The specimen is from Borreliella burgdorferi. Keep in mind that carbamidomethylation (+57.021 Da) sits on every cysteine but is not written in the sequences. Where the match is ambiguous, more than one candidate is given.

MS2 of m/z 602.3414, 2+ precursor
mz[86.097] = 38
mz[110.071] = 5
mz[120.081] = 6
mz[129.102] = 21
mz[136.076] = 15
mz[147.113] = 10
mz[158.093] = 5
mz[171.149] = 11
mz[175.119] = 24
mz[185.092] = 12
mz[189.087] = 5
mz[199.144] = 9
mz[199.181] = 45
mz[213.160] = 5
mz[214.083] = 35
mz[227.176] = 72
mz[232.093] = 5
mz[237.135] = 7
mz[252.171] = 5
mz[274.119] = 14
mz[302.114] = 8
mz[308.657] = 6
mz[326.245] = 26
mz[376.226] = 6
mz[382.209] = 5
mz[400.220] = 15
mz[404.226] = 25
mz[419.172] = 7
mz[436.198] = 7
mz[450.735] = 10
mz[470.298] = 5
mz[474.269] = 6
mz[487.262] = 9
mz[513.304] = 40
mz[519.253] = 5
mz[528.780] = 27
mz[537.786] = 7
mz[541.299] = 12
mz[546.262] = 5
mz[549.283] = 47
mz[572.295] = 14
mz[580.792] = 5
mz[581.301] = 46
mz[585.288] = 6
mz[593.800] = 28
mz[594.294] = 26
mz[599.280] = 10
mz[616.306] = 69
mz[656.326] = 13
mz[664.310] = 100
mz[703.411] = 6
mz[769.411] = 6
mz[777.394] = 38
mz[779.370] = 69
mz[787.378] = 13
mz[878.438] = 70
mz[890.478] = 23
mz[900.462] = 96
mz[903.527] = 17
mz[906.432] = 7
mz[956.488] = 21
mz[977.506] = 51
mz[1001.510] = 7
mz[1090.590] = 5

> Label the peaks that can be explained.
549.283 y5, 664.310 y6, 777.394 y7, 890.478 y8, 977.506 y9, 1090.590 y10, 227.176 b2, 199.181 a2, 470.298 internal ILN(deam)K, 86.097 imm L/I

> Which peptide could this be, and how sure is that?
IISILN(deam)KESSV
Assignment confidence: high
Runners-up: none

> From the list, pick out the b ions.
b2.

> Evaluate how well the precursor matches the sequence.
m/z calculated: 602.3452. Resulting error: -6.3 ppm.

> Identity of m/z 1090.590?
The signal at m/z 1090.590 corresponds to y10, namely the last 10 residues (ISILNKESSV), charge 1+.

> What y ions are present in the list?
y5, y6, y7, y8, y9 and y10.